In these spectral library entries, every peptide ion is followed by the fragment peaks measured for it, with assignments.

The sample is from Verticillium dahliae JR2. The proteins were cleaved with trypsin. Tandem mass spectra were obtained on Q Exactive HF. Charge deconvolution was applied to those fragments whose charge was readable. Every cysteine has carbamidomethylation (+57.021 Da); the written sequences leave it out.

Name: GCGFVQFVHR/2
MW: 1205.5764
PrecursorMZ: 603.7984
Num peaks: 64
84.0450 17 imm(Q-NH3)
84.0814 26
86.0971 74
101.0717 29 imm(Q)
102.0553 13
110.0720 26 imm(H)
120.0810 68 imm(F)
129.1026 86
130.0861 23
136.0759 69
142.0611 18
147.1130 33
159.0915 16
171.1122 12
175.1192 80 y1
183.1123 12
183.1482 14
184.0719 48
186.1232 18
190.0636 16 a2
200.1386 20
201.0336 23
201.1223 15
204.1334 16
205.0965 12
218.0591 52 b2
223.1070 17
228.1341 15
249.1230 43
251.1020 11
261.1552 18
273.1346 48
275.0812 47 b3
277.1176 60
312.1782 42 y2
334.1401 90
362.2023 35
365.1279 11 internal-CGF
377.0590 13
387.1970 15
394.1521 36 a4
405.2122 28
411.2477 24 y3
422.1461 13 b4
495.2681 13 y8++
507.2549 12
530.2635 22
558.3168 62 y4
570.2521 12
579.2766 24
585.3362 35
586.3227 100
594.2650 22
626.3611 17
676.3301 51
686.3749 97 y5
773.3843 91
785.4439 98 y6
792.3940 12
907.4165 29
932.5073 19 y7
939.4832 19
989.5364 97 y8
1188.5923 11
Confidence in the match: 99%

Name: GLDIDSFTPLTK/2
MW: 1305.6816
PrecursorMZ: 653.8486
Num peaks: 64
120.0815 10 imm(F)
129.1024 12 y1-H2O
130.0867 7 y1-NH3
136.0767 3
143.1180 90 a2
147.1131 13 y1
159.0916 9
171.1128 51 b2
175.1190 2
183.1125 2
183.1492 5 internal-PL-CO
187.1432 1 internal-LT-CO
201.1236 50 internal-LD-CO
211.1443 5 internal-PL
214.1547 2
215.1389 7 internal-LT
229.1182 18 internal-LD
230.1504 4 y2-H2O
243.1344 4
248.1606 21 y2
256.2010 7
261.1580 2
284.1974 1
286.1399 87 b3
294.1805 2 internal-TPL-H2O
312.1918 11 internal-TPL
323.1338 5
332.1225 2
333.1911 2
341.1453 6
344.1444 6 internal-DID
353.2200 2
354.2015 1
361.2436 2 y3
371.2304 9 a4
399.2224 2 b4
401.1660 5
433.1713 2
436.2190 1
440.2861 5 y4-H2O
451.1814 6 internal-DSFT
458.2979 100 y4
498.2334 3
541.3358 4 y5-H2O
559.3447 19 y5
631.8071 2
644.8314 2
661.3128 2
706.4152 11 y6
775.4287 2 y7-H2O
782.3736 4
793.4473 30 y7
846.4015 6
853.4195 9
890.4564 10 y8-H2O
894.4240 1
908.4730 79 y8
974.4529 5
1021.5577 17 y9
1023.4749 2
1118.5758 3 y10-H2O
1132.5477 4
1136.5811 26 y10
1160.5186 2
Confidence in the match: 99%